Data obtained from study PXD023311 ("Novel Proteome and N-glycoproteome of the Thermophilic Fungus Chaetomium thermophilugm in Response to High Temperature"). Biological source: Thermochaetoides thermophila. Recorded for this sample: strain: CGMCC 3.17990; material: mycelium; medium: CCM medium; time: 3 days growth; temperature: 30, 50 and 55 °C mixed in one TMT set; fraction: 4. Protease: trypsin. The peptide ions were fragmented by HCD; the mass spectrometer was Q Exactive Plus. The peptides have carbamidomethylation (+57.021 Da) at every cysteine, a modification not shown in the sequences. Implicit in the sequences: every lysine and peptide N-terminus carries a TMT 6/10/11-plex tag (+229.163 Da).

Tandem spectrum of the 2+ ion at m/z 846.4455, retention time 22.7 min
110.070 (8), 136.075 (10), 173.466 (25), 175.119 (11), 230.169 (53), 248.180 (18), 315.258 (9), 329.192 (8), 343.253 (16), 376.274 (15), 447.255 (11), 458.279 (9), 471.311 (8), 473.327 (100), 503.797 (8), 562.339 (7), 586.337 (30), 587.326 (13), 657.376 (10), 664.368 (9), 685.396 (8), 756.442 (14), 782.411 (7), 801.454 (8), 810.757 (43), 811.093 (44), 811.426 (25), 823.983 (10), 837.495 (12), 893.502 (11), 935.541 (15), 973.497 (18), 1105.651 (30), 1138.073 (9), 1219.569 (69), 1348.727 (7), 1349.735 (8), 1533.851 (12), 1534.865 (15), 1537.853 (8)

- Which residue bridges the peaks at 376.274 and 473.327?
  The gap amounts to 97.053; the matching residue is proline (P) at residue mass 97.053.

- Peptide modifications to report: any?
  No modification to report.

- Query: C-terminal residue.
  Lysine, symbol K.

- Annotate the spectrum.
  473.327: y2, 1219.569: b9, 230.169: intact tag, 973.497: b7, 376.274: y1, 587.326: b3, 458.279: b2, 801.454: b5

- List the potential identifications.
  VEELTGDMDPK
How sure: 99%
Probable second peptide in the scan: LQDAVHIVVGTPGR (2+, m/z 845.99): 175.119: y1, 329.192: y3, 471.311: b2, 586.337: b3, 657.376: b4, 685.396: y7, 756.442: b5, 893.502: b6, 935.541: y9, 1105.651: b8, 1348.727: y13